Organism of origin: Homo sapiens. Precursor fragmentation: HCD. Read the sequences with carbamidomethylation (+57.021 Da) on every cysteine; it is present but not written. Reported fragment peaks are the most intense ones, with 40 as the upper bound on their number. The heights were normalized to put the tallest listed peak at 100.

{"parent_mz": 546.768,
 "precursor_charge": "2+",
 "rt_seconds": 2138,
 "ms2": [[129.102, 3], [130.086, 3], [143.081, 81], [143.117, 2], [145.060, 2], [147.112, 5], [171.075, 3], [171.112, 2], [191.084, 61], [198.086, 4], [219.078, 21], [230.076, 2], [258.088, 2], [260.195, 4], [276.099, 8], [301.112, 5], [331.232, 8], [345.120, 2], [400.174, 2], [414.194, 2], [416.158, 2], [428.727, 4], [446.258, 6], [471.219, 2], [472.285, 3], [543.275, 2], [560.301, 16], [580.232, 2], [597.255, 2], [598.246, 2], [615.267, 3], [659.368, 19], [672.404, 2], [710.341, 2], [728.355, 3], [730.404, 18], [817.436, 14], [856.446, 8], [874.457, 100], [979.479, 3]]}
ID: SMGSAVNDALK
Estimated probability: 99%
Modifications: none; Elemental formula: C44H77N13O17S; Calculated mass: 1091.5281 Da; Matched intensity: 74%; Bond coverage: 9 of 10; Protein: Homeobox protein Meis2 (MEIS2, O14770); Order not fixed by the main ion series: S1-M2
Assigned peaks:
* 129.102 = y1-H2O
* 130.086 = y1-NH3
* 143.117 = int. AV-CO
* 145.060 = int. GS
* 147.112 = y1
* 171.112 = int. AV
* 191.084 = a2
* 219.078 = b2
* 230.076 = int. ND
* 258.088 = b3-H2O
* 260.195 = y2
* 276.099 = b3
* 301.112 = int. NDA
* 331.232 = y3
* 345.120 = b4-H2O
* 414.194 = int. NDAL
* 416.158 = b5-H2O
* 428.727 = y9-H2O 2+
* 446.258 = y4
* 543.275 = y5-NH3
* 560.301 = y5
* 659.368 = y6
* 730.404 = y7
* 817.436 = y8
* 856.446 = y9-H2O
* 874.457 = y9